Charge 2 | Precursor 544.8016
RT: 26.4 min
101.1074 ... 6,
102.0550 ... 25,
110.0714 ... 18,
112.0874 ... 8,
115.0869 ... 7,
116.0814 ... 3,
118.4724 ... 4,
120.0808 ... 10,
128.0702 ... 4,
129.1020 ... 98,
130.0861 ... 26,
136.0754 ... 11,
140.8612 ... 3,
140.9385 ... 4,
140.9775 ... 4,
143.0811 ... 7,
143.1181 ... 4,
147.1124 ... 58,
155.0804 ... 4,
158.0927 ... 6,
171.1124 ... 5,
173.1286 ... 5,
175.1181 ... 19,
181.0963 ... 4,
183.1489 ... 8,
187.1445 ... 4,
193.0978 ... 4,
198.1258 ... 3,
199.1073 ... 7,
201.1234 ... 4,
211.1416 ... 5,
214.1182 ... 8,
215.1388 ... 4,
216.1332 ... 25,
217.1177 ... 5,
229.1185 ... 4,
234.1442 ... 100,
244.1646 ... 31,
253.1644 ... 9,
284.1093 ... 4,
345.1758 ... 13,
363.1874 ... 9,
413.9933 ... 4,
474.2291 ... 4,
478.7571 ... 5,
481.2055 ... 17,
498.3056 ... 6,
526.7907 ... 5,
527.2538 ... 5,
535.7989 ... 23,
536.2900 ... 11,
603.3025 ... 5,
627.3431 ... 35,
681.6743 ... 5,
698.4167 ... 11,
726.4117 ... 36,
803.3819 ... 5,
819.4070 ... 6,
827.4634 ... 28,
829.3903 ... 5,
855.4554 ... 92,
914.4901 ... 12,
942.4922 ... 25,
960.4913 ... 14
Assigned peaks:
y1 +K	147.1124
y2 +S	234.1442
y3 +E	363.1874
y7	819.4070
b4	498.3056
b5 +E	627.3431
b6 +V	726.4117
b7 +E	855.4554
b8 +S	942.4922
y1-H2O	129.1020
y1-NH3	130.0861
y2-H2O	216.1332
y2-NH3	217.1177
y3-H2O	345.1758
b2-NH3	253.1644
a6	698.4167
a7	827.4634
a8	914.4901
precursor-H2O 2+	535.7989
precursor-NH3 2+	536.2900
int VE-CO	201.1234
int VE	229.1185
Imm-K	101.1074
Imm-E	102.0550
Imm-R-NH3	112.0874
Rank 1: IRVEEVESK
Reliability: confident
Elemental formula: C46H81N13O17
Calculated mass: 1087.5873 Da
Share of listed intensity explained: 71%
Bonds covered: 6 of 8
Observed mass: 1087.589 Da
Order not fixed by the main ion series: I1-R2, V3-E4

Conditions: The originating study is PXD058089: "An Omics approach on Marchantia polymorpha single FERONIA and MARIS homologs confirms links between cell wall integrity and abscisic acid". Origin (species): Marchantia polymorpha. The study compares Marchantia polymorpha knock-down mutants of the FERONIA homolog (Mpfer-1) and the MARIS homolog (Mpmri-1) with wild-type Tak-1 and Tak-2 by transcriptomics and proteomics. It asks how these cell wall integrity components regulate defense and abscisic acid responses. Sample conditions: run type: fraction series; material: thallus with rhizoids; pooled conditions: Tak-1, Tak-2, Mpfer-1, Mpmri-1; extract: strong cation exchange fractionation; fraction: SCX fraction 8. Protein digestion was performed with trypsin. Setup: Q Exactive Plus, HCD.